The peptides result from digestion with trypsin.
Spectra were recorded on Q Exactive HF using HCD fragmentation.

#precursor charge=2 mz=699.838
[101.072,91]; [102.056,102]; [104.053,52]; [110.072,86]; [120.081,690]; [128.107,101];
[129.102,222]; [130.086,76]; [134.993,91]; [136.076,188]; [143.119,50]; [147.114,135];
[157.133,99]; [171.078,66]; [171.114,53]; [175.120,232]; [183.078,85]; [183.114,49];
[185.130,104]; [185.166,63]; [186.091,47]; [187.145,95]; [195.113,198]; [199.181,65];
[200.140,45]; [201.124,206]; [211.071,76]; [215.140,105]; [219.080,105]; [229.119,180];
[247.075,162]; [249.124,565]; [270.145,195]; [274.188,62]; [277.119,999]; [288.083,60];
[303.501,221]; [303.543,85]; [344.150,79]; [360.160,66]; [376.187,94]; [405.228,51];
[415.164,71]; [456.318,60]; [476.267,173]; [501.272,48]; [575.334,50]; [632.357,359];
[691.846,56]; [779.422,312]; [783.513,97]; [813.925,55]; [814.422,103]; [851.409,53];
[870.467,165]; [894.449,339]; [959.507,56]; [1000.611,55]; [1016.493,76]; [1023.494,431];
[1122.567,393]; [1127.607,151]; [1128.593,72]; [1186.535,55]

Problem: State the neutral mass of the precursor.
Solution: 1397.661 Da, which is the difference m/z − 1.00728 multiplied by 2.

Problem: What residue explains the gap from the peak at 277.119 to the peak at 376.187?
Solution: It works out to 99.068, which fits valine (V) (residue mass 99.068).

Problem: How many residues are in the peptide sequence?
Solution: 12 amino acid residues.

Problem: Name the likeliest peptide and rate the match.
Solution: {"FEVEDFGVAMVR": "high, 90%"}

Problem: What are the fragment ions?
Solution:
175.120 y1
274.188 y2
405.228 y3
476.267 y4
575.334 y5
632.357 y6
779.422 y7
894.449 y8
1023.494 y9
1122.567 y10
277.119 b2
376.187 b3
249.124 a2
143.119 internal VA-CO
171.114 internal VA
201.124 internal EV-CO
229.119 internal EV
102.056 imm. E
104.053 imm. M
120.081 imm. F

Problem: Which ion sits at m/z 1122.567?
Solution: m/z 1122.567 is assigned as y10, that is, the last 10 residues (VEDFGVAMVR), charge 1+.

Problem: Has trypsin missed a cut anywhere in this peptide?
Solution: No site was missed.